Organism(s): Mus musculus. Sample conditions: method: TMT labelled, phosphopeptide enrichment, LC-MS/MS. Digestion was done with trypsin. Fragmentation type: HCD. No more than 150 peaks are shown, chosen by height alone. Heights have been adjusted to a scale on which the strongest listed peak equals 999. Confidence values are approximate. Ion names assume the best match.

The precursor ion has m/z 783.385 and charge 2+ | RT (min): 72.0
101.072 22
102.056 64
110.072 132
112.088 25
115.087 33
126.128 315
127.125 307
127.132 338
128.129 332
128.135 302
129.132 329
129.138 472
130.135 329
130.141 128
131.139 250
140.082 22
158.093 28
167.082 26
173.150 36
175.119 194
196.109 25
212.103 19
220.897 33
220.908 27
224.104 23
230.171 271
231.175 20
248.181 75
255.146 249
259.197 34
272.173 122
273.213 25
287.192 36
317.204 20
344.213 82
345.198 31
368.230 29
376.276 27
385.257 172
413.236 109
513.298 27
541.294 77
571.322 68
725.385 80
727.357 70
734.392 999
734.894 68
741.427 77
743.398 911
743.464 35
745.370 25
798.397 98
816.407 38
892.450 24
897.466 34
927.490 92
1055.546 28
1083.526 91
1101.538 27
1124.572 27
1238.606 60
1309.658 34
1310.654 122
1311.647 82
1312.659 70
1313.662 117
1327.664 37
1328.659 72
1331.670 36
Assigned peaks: parent-H3PO4^2 (734.392); reporter ion (129.138); reporter ion (127.132); reporter ion (128.129); reporter ion (130.135); reporter ion (129.132); reporter ion (126.128); reporter ion (127.125); reporter ion (128.135); tag ion (230.171); reporter ion (131.139); y2-NH3 (255.146); y1 (175.119); y3 (385.257); reporter ion (130.141); y2 (272.173); b3-H3PO4 (413.236); b7-H3PO4 (798.397); y9 (927.490); b10-H3PO4 (1083.526); b2 (344.213); b4-H3PO4 (541.294); y7 (741.427); b6-H3PO4 (727.357); y5 (571.322); parent-H3PO4^2 13C (734.894); imm. E (102.056); b1 (287.192); a1 (259.197); b8-H3PO4 (897.466); y3-NH3 (368.230); y10 (1055.546); y1-NH3 (158.093); y11-H3PO4 (1124.572); imm. R-NH3 (112.088); imm. Q (101.072); tag ion 13C (231.175)
Putative peptide: (tmt)-GGS(ph)QGEAVGELPR
P(correct): 0.99
Formula: C59[13C]4H106N18[15N]O25P
Theoretical neutral mass: 1564.7449 Da
Intensity explained: 73%
Bond coverage: 9 of 12
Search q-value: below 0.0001
From protein: 2',3'-cyclic-nucleotide 3'-phosphodiesterase (Cnp, P16330)